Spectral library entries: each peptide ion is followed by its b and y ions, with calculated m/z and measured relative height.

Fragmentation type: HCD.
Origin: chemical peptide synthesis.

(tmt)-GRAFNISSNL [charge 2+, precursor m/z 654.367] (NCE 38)
132.102 / 8 "y1"
246.145 / 25 "y2"
287.192 / 2 "b1"
333.177 / 5 "y3"
388.224 / 64 "b5++"
420.209 / 5 "y4"
443.293 / 11 "b2"
444.766 / 31 "b6++"
488.282 / 62 "b7++"
531.798 / 53 "b8++"
588.820 / 100 "b9++"
661.398 / 5 "b4"
775.441 / 29 "b5"
888.525 / 12 "b6"
975.557 / 12 "b7"
1062.589 / 11 "b8"
1176.632 / 6 "b9"

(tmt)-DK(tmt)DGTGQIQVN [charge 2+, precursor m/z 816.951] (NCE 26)
133.061 / 3 "y1"
232.129 / 3 "y2"
345.197 / 5 "b1"
360.188 / 4 "y3"
473.272 / 1 "y4"
580.819 / 14 "b7++"
637.361 / 23 "b8++"
701.391 / 100 "b9++"
750.925 / 100 "b10++"
975.551 / 2 "b5"
1032.573 / 2 "b6"
1160.631 / 8 "b7"
1273.715 / 10 "b8"
1288.706 / 3 "y10"
1401.774 / 3 "b9"

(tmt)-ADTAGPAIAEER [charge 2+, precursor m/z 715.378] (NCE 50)
175.119 / 100 "y1"
301.207 / 27 "b1"
304.162 / 58 "y2"
416.234 / 76 "b2"
433.204 / 4 "y3"
504.241 / 6 "y4"
517.282 / 29 "b3"
588.319 / 20 "b4"
645.341 / 73 "b5"
688.362 / 1 "y6"
742.393 / 9 "b6"
813.430 / 16 "b7"
842.437 / 2 "y8"
913.474 / 3 "y9"
926.514 / 1 "b8"
1014.521 / 5 "y10"